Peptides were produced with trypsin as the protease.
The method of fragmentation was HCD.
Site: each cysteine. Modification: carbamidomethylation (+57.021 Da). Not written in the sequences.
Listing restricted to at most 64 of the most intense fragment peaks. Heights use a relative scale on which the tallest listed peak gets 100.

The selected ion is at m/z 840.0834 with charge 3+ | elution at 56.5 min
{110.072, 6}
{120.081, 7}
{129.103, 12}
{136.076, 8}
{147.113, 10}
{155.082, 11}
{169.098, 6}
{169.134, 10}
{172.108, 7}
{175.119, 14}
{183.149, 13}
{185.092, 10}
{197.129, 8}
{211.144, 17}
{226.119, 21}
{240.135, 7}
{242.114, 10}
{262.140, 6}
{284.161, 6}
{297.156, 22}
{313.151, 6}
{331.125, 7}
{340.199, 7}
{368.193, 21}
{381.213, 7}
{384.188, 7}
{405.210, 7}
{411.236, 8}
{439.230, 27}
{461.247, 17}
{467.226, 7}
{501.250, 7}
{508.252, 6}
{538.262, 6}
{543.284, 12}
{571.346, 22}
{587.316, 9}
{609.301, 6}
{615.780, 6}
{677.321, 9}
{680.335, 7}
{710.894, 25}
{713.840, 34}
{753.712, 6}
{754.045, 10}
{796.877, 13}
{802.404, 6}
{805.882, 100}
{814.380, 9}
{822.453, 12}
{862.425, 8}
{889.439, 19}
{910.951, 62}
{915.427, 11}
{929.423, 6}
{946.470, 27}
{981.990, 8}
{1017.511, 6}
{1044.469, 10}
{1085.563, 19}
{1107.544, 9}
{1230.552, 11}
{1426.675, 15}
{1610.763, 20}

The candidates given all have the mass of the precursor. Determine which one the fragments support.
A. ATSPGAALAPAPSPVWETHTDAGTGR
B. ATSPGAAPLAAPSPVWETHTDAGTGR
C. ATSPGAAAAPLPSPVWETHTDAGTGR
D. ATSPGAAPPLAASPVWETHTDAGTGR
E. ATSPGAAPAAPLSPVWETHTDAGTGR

(C)

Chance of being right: 99%
Annotation: 110.072 [H immonium] | 155.082 [b2-H2O] | 169.098 [int. AP] | 169.134 [int. PV-CO] | 175.119 [y1] | 183.149 [int. PL-CO] | 185.092 [int. SP] | 197.129 [int. PV] | 211.144 [int. PL] | 226.119 [int. PGA] | 240.135 [int. AAP] | 242.114 [b3-H2O] | 284.161 [int. SPV] | 297.156 [int. PGAA] | 313.151 [int. SPGA] | 368.193 [int. PGAAA] | 381.213 [int. PSPV] | 439.230 [int. PGAAAA] | 461.247 [y5] | 467.226 [b6-H2O] | 538.262 [b7-H2O] | 609.301 [b8-H2O] | 615.780 [y11²⁺] | 677.321 [y7] | 680.335 [b9-H2O] | 713.840 [y13²⁺] | 753.712 [y23³⁺] | 754.045 [y23³⁺ iso1] | 796.877 [y15-H2O²⁺] | 805.882 [y15²⁺] | 814.380 [y8] | 862.425 [y16²⁺] | 910.951 [y17²⁺] | 915.427 [y9] | 946.470 [y18²⁺] | 981.990 [y19²⁺] | 1017.511 [y20²⁺] | 1044.469 [y10] | 1230.552 [y11] | 1426.675 [y13] | 1610.763 [y15]